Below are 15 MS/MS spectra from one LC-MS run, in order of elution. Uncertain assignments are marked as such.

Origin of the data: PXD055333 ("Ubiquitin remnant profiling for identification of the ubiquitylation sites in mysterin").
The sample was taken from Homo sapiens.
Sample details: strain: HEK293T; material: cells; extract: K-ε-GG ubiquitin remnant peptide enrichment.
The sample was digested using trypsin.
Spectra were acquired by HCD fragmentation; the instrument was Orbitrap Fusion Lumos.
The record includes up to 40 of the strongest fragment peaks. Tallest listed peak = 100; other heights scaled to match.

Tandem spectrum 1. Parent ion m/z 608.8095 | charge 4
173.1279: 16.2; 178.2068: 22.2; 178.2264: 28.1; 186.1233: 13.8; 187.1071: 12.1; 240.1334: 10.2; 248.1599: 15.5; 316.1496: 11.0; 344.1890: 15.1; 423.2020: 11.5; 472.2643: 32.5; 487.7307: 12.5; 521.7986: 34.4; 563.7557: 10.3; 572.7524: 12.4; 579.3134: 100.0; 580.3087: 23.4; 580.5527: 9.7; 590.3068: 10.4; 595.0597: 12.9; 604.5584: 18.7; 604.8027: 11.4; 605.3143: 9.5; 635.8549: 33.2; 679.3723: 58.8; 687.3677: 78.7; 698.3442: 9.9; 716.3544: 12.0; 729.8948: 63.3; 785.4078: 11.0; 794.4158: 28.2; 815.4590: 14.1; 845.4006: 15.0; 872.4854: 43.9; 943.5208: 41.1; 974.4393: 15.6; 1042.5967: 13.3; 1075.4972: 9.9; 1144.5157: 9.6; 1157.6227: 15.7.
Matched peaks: 248.1599 (y2 +TK), 590.3068 (y5 +NEV), 687.3677 (y6 +P), 344.1890 (y6^2+), 815.4590 (y7 +K), 872.4854 (y8 +G), 943.5208 (y9 +A), 472.2643 (y9^2+), 1042.5967 (y10 +V), 521.7986 (y10^2+), 1157.6227 (y11 +D), 579.3134 (y11^2+), 635.8549 (y12^2+ +I), 679.3723 (y13^2+ +S), 729.8948 (y14^2+ +T), 794.4158 (y15^2+ +E), 716.3544 (b5), 845.4006 (b6 +E), 423.2020 (b6^2+), 974.4393 (b7 +E), 487.7307 (b7^2+), 1075.4972 (b8 +T), 785.4078 (y15-H2O^2+), 240.1334 (b2-H2O), 698.3442 (b5-H2O), 1144.5157 (b9-H2O), 572.7524 (b9-H2O^2+), 604.5584 (p-NH3^4+), 186.1233 (int GK), 316.1496 (int SID)
Best hit: KESK[GG]EEETSIDVAGKPNEVTK
ID confidence: probable
Other possibilities: K[GG]ESKEEETSIDVAGKPNEVTK (unlikely)
From protein: Monocarboxylate transporter 1 (SLC16A1, P53985) | Order taken from the database: K1-E5, N17-V19, T20-K21

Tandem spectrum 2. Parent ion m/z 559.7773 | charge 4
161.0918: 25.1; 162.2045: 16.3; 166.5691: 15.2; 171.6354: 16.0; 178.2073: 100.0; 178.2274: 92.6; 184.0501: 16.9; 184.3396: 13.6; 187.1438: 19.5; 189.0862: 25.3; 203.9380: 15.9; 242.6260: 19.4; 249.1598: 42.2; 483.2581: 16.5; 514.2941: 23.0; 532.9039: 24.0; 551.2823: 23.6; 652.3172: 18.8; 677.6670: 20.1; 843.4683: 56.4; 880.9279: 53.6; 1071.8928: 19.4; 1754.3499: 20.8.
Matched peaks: 652.3172 (y10^2+), 880.9279 (y13^2+ +NTK[GG]), 189.0862 (b2 +TS), 161.0918 (a2)
Best hit: TSSTVNTK[GG]FEKEELESHR
ID confidence: possible

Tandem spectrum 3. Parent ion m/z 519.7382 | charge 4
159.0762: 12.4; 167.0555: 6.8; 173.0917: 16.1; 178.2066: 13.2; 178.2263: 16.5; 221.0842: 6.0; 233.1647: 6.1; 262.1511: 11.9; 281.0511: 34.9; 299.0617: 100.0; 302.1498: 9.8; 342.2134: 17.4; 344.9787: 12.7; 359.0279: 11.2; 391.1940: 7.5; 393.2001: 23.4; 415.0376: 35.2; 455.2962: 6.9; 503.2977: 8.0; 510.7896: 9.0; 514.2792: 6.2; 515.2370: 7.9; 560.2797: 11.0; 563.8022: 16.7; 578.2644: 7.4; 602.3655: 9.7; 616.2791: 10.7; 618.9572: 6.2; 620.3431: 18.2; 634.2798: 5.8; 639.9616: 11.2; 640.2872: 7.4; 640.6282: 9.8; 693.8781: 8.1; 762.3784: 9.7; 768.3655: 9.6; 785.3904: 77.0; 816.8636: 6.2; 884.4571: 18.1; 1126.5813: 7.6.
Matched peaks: 262.1511 (y2 +SR), 391.1940 (y3 +E), 762.3784 (y5 +K[GG]E), 816.8636 (y12^2+), 616.2791 (y14^3+ +DV), 639.9616 (y15^3+ +A), 159.0762 (b2 +GT), 515.2370 (p-H2O^4+)
Best hit: GTADVTHDLQEM[Oxidation]K[GG]EESR
ID confidence: probable
From protein: Solute carrier family 2, facilitated glucose transporter member 1 (SLC2A1, P11166) | Order taken from the database: G1-T2, D4-V5, T6-M12, K13-E14, S16-R17

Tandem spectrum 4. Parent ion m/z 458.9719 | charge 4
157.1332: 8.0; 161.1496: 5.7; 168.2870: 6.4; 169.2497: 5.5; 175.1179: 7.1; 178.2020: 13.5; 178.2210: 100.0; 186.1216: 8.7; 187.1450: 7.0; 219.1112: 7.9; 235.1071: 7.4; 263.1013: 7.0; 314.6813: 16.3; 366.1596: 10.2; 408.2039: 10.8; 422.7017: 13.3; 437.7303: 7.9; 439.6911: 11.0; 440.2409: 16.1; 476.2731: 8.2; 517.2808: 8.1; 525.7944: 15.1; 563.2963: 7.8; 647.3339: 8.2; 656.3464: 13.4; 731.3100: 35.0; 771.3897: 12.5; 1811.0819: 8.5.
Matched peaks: 175.1179 (y1 +R), 440.2409 (y4 +HAG), 731.3100 (y6 +C[Carbamidomethyl]M), 366.1596 (y6^2+), 422.7017 (y7^2+ +I), 656.3464 (b5), 771.3897 (b6 +D)
Best hit: RK[GG]DAADFAIC[Carbamidomethyl]MHAGR
ID confidence: probable
From protein: E3 SUMO-protein ligase ZNF451 (ZNF451, Q9Y4E5) | Order taken from the database: R1-A5, F7-A8, C10-M11, H12-G14

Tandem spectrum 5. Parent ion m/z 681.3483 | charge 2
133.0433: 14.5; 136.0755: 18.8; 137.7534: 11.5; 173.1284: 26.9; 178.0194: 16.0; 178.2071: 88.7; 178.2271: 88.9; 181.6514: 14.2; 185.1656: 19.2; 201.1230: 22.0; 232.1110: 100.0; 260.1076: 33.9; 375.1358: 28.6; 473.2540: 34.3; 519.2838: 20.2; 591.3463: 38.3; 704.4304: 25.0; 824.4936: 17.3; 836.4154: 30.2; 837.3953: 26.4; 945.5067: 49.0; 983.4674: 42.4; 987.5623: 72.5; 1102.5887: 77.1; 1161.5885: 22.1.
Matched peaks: 591.3463 (y4), 704.4304 (y5 +L), 987.5623 (y7 +PW), 1102.5887 (y8 +D), 260.1076 (b2 +C[Carbamidomethyl]V), 375.1358 (b3 +D), 133.0433 (a1), 232.1110 (a2)
Best hit: C[Carbamidomethyl]VDPWLTK[GG]TK
ID confidence: likely
Other possibilities: C[Carbamidomethyl]VDPWLTKTK[GG] (unlikely)
From protein: E3 ubiquitin-protein ligase RNF13 (RNF13, O43567)

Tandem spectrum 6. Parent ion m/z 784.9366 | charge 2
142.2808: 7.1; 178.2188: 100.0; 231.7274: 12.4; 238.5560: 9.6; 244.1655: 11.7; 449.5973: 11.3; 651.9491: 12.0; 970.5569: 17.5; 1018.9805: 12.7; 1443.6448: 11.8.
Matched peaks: 244.1655 (y2 +PK), 970.5569 (y9)
Best hit: IDQK[GG]AVDSQILPK
ID confidence: possible

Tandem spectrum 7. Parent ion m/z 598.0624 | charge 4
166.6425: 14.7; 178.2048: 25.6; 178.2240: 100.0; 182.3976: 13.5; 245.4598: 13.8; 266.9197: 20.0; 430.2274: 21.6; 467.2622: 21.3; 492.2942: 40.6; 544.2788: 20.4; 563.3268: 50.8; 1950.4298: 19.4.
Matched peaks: 492.2942 (y4), 563.3268 (y5 +A), 430.2274 (b4)
Best hit: SDKVPENK[GG]NSHSLYLAGIFR
ID confidence: possible
Other possibilities: SDK[GG]VPENKNSHSLYLAGIFR (unlikely)

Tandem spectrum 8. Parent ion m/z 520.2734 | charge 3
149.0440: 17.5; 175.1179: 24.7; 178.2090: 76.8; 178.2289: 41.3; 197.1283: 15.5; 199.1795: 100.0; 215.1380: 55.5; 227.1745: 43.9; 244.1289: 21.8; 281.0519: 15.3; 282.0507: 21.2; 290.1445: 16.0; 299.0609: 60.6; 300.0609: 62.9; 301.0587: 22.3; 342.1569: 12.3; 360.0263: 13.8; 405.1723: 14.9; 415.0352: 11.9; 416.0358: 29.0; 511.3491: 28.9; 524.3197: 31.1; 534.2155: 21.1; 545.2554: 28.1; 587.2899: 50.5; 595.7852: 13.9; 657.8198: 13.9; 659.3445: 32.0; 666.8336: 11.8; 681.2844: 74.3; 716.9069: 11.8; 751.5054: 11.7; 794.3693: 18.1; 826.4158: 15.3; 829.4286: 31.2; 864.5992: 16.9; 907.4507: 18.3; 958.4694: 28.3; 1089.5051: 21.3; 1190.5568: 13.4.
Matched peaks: 587.2899 (y5), 829.4286 (y6 +K[GG]), 958.4694 (y7 +E), 1089.5051 (y8 +M), 545.2554 (y8^2+), 1190.5568 (y9 +T), 595.7852 (y9^2+), 227.1745 (b2 +LL), 657.8198 (y11-H2O^2+), 199.1795 (a2), 244.1289 (int AAT), 342.1569 (int GFH)
Best hit: LLAATMEK[GG]GFHLN
ID confidence: confident
From protein: E3 ubiquitin-protein ligase HECTD1 (HECTD1, Q9ULT8) | Order taken from the database: G9-N13

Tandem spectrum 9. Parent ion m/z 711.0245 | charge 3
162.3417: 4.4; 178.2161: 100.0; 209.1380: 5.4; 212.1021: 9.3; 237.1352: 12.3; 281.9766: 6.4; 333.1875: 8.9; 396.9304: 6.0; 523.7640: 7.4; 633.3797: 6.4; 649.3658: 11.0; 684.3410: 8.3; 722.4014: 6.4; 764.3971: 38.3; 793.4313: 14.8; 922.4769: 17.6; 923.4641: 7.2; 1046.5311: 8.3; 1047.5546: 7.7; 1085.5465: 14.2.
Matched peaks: 333.1875 (y3 +ASR), 722.4014 (y5 +FK[GG]), 793.4313 (y6 +A), 922.4769 (y7 +E), 1085.5465 (y8 +Y), 684.3410 (y11^2+ +PNA), 237.1352 (b2 +HV), 649.3658 (b6), 764.3971 (b7 +D), 1046.5311 (b10 +PNA), 523.7640 (b10^2+), 209.1380 (a2), 212.1021 (int PN)
Best hit: HVLDALDPNAYEAFK[GG]ASR
ID confidence: probable
From protein: DNA ligase 3 (LIG3, P49916) | Order taken from the database: H1-V2, L3-L6, P8-A10, F14-K15, A16-R18

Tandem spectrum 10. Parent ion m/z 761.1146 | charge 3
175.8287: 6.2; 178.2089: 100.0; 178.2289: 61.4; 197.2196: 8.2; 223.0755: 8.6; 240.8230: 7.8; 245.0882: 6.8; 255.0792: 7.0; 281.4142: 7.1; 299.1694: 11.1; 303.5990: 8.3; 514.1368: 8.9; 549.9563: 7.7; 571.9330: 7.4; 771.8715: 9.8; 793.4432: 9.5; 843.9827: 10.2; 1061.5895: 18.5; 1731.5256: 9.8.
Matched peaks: 1061.5895 (y10), 299.1694 (b3 +VAQ)
Best hit: VAQILKEPK[GG]VAASVLNPYVK
ID confidence: unlikely
Other possibilities: VAQILK[GG]EPKVAASVLNPYVK (unlikely)

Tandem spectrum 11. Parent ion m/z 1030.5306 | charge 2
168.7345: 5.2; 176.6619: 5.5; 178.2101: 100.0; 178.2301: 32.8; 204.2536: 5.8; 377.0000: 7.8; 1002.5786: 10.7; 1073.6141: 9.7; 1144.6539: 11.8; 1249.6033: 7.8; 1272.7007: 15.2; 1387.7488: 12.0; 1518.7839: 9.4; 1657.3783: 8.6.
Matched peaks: 1002.5786 (y8), 1073.6141 (y9 +A), 1144.6539 (y10 +A), 1272.7007 (y12 +GA), 1387.7488 (y13 +D), 1518.7839 (y14 +M)
Best hit: LVEAEMDGAAAAK[GG]QVMALK
ID confidence: probable
From protein: Outer dense fiber protein 2 (ODF2, Q5BJF6) | Order taken from the database: L1-E5, G8-A9, A12-K19

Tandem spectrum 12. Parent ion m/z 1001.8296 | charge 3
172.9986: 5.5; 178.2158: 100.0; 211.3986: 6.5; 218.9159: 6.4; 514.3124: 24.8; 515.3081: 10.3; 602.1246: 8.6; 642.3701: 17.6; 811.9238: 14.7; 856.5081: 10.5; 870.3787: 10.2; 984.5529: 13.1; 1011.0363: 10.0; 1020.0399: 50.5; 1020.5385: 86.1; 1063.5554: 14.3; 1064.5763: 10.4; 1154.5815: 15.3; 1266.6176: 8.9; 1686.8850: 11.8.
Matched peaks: 514.3124 (y3 +PK[GG]R), 642.3701 (y4 +Q), 856.5081 (y6 +TI), 984.5529 (y7 +Q), 1686.8850 (y14), 1020.0399 (y18^2+), 1063.5554 (y19^2+ +S), 1011.0363 (y18-H2O^2+), 1020.5385 (y18^2+ isotope)
Best hit: NASGQSWFSPPASPFGQSSVQTIQPK[GG]R
ID confidence: probable
From protein: Neurensin-2 (NRSN2, Q9GZP1) | Order taken from the database: N1-F8, P10-S13, P14-V20, T22-I23, P25-R27

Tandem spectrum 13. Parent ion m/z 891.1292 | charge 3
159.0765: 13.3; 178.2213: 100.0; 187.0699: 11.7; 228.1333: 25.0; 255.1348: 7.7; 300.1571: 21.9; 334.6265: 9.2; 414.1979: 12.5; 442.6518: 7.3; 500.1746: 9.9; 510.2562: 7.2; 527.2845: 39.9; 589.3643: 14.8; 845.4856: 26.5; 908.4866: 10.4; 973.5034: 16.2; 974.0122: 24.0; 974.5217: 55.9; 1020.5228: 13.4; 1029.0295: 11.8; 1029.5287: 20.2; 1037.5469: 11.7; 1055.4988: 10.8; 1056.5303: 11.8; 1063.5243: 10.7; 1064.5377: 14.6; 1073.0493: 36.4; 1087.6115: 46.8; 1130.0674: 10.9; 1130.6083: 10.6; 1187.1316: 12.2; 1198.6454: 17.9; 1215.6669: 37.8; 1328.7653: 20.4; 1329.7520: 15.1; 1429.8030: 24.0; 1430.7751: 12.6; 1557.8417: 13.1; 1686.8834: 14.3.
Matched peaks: 589.3643 (y4), 845.4856 (y6 +QQ), 974.5217 (y7 +E), 1087.6115 (y8 +L), 1215.6669 (y9 +Q), 1328.7653 (y10 +L), 1429.8030 (y11 +T), 1557.8417 (y12 +Q), 1686.8834 (y13 +E), 973.5034 (y15^2+ +MQ), 1037.5469 (y16^2+ +Q), 1073.0493 (y17^2+ +A), 187.0699 (b2 +DA), 300.1571 (b3 +L), 414.1979 (b4 +N), 527.2845 (b5 +L), 1198.6454 (y9-NH3), 1029.0295 (y16-NH3^2+), 1064.5377 (y17-NH3^2+), 510.2562 (b5-NH3), 159.0765 (a2), 228.1333 (int LN), 974.0122 (y15^2+ isotope), 1029.5287 (y16-NH3^2+ isotope)
Best hit: DALNLAQMQEQTLQLEQQSK[GG]LK
ID confidence: confident
Order taken from the database: D1-A2, M8-Q9, S19-K22

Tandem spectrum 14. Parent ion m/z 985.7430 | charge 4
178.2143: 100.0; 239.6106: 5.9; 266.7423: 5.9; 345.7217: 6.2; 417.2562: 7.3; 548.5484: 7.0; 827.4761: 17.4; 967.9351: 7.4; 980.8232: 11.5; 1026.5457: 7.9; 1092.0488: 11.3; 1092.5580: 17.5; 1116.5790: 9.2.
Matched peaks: 417.2562 (y2 +K[GG]R), 827.4761 (y6), 1116.5790 (y9 +DSS), 1092.0488 (b19^2+), 1092.5580 (b19^2+ isotope)
Best hit: [Gln->pyro-Glu]-QKTENVFVDEPLIHATTYIPLMDNADSSPVVDK[GG]R
ID confidence: possible

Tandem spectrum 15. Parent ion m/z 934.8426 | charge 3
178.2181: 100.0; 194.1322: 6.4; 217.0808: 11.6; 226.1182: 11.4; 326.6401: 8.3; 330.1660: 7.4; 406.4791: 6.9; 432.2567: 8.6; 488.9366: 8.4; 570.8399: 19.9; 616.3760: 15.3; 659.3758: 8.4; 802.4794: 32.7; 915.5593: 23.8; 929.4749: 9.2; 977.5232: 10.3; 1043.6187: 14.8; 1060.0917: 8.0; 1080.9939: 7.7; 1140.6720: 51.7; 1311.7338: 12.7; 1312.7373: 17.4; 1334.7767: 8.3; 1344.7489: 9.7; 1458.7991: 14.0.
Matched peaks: 432.2567 (y4), 616.3760 (y6 +IA), 802.4794 (y8 +SV), 915.5593 (y9 +L), 1043.6187 (y10 +Q), 1140.6720 (y11 +P), 570.8399 (y11^2+), 1311.7338 (y13 +GN), 1458.7991 (y14 +F), 217.0808 (b2 +SE), 330.1660 (b3 +L), 226.1182 (int PQ), 1312.7373 (y13 isotope)
Best hit: SELENIK[GG]GIFVFGNPQLSVIALGSR
ID confidence: probable
From protein: Sphingosine-1-phosphate lyase 1 (SGPL1, O95470) | Order taken from the database: S1-E2, E4-V11, G13-N14, S18-V19, I20-A21, L22-R25